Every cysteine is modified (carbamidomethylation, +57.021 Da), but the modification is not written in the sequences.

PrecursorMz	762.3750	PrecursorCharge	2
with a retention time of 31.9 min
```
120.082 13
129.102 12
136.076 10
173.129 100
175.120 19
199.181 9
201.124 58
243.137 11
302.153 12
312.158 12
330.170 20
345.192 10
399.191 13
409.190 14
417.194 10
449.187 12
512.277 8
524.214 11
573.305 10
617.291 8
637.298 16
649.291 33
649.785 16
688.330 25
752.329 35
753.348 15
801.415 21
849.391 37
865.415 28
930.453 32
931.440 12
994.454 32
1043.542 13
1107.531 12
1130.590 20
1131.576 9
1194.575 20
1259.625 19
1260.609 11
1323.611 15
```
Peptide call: TVQ(deam)SLEIDLDSM(ox)R
Est. probability: 99%
Modifications: deamidation on Q3 and oxidation on M12 | Formula: C62H106N16O26S | Theoretical neutral mass: 1522.7185 Da | Share of listed intensity explained: 71% | Bond coverage: 10 of 12 | Observed mass: 1522.735 Da | Order taken from the database: T1-V2, S11-M12
Fragment matches: a2 = 173.129 | y1 = 175.120 | b2 = 201.124 | internal LE = 243.137 | b3-H2O = 312.158 | b3 = 330.170 | y3-CH4SO = 345.192 | b4-H2O = 399.191 | y3 = 409.190 | b4 = 417.194 | b5-H2O = 512.277 | y4 = 524.214 | y5-CH4SO = 573.305 | y5 = 637.298 | y6-CH4SO = 688.330 | y6 = 752.329 | y7-CH4SO = 801.415 | y7 = 865.415 | y8-CH4SO = 930.453 | y8 = 994.454 | y9-CH4SO = 1043.542 | y9 = 1107.531 | y10 = 1194.575 | y11-CH4SO = 1259.625 | y11 = 1323.611

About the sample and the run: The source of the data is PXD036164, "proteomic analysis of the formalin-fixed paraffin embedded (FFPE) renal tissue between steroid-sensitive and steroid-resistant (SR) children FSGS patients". In terms of species, the sample is from Homo sapiens. Recorded for this sample: material: kidney biopsy, formalin-fixed paraffin-embedded; clinical group: focal segmental glomerulosclerosis (children). Digestion enzyme: trypsin. The measurements used Q Exactive HF as the mass spectrometer and HCD for fragmentation.